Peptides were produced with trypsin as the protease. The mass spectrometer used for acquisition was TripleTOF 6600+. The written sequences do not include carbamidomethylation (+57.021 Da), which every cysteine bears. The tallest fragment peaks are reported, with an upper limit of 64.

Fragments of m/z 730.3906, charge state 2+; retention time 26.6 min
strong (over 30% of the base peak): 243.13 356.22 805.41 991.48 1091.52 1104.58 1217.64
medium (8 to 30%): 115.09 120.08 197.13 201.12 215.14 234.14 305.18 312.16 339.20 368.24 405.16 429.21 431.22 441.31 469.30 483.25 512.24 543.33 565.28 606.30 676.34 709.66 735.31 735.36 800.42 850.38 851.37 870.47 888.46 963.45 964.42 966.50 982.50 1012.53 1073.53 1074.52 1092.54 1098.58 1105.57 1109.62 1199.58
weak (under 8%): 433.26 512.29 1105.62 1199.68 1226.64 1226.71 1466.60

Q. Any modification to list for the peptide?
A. No modification to report.

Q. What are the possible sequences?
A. LEILWNTEGVSAK, 99%

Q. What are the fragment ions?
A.
201.12: y2-NH3
215.14: a2
243.13: b2
305.18: y3
356.22: b3
469.30: b4
805.41: y8
870.47: b7
982.50: b8-NH3
991.48: y9
1104.58: y10
1217.64: y11
Looks chimeric with: DPDAIKTFPIQLDEGVTDSK, charge 3, m/z 730.36; its peaks: y8 850.38, y10 1091.52, b10 1098.58, b11 1226.64